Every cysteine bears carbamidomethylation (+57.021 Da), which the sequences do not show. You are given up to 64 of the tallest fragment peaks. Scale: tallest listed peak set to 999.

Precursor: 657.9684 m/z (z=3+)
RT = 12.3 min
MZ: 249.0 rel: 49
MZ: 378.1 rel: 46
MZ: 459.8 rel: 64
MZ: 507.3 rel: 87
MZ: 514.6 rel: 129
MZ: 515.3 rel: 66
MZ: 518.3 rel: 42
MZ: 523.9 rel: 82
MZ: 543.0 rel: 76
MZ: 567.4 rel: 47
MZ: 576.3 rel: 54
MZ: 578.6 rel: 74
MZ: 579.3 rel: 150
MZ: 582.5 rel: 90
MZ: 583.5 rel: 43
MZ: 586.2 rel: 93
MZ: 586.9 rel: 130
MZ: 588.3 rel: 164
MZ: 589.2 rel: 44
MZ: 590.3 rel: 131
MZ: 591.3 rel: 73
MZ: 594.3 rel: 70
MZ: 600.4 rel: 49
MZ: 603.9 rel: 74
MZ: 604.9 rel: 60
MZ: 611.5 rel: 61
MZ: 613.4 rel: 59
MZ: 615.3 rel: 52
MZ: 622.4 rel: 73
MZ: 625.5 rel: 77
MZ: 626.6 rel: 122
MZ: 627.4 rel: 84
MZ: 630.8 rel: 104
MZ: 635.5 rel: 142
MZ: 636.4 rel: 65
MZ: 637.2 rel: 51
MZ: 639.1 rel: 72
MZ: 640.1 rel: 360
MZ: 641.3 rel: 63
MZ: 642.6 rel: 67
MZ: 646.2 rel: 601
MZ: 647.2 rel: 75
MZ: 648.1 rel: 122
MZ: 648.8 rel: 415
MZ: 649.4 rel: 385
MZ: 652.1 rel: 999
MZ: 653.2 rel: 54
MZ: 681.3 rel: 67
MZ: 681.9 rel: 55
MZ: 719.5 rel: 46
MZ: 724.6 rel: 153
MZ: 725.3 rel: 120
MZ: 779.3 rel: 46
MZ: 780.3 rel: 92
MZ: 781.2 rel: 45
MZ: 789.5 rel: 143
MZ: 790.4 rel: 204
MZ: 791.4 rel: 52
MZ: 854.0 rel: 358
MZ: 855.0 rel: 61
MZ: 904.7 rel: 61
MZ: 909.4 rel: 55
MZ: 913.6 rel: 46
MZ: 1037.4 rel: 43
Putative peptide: QHEESADEQKGSEAEGLK [99%]
Molecular formula: C79H126N24O35 | Theoretical neutral mass: 1970.8817 Da | Intensity explained: 43% | Neutral mass: 1970.883 Da | Residues the ladder does not order: Q1-H2, A6-D7, E8-Q9, G11-S12, E13-K18
Peaks accounted for: b2-NH3 (249.0), b3-NH3 (378.1), y9++ (459.8), y10++ or b4 (523.9), y11-H2O++ (579.3), y11++ (588.3), y6 (646.2), y6 iso1 (647.2), prec-H2O+++ (652.1), y13++ (681.3), y14++ (724.6), y15-H2O++ or b7-NH3 (780.3), y15++ (789.5), y8 (790.4), y8 iso1 (791.4), y16++ (854.0)

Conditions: Sample details: run type: standard; material: synthetic tryptic peptide pool. Spectra from Orbitrap Fusion ETD, fragmentation method CID. MS2 resolution: low (0.5 m/z tolerance). The peptides are synthetic standards.